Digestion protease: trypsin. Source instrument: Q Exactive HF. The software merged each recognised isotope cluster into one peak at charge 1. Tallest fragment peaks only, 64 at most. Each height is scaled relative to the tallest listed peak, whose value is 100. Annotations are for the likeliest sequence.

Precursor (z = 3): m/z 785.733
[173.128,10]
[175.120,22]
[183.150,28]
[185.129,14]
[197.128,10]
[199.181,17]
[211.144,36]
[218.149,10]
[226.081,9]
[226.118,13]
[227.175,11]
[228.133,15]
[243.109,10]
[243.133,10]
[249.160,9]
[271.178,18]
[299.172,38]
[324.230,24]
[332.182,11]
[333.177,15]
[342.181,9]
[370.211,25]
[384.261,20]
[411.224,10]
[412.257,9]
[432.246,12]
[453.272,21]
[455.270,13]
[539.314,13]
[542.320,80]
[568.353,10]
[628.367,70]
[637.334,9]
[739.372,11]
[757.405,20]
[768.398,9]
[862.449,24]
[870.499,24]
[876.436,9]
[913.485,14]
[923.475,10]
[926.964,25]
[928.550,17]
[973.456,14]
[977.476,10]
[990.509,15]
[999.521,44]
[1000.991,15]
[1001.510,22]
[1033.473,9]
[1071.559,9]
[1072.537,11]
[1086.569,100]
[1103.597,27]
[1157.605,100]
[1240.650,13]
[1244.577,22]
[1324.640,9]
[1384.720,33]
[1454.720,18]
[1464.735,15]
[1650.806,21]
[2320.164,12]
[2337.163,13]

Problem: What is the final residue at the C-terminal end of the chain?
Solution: Arginine [R].

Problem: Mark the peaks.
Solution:
  175.120 y1 +R
  332.182 y5^2
  862.449 y7 +QA
  990.509 y8 +Q
  1103.597 y9 +L
  1240.650 y10 +H
  1464.735 y12 +SH
  1650.806 y13 +W
  876.436 y14^2 +T
  926.964 y15^2 +T
  243.109 b2 +QN
  1086.569 y9-NH3
  226.081 b2-NH3
  370.211 int(LQQ)

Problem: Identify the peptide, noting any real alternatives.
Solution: QNLFTTWSHHLQQANVQFR
Estimated probability: 0.99
Not ruled out: none in contention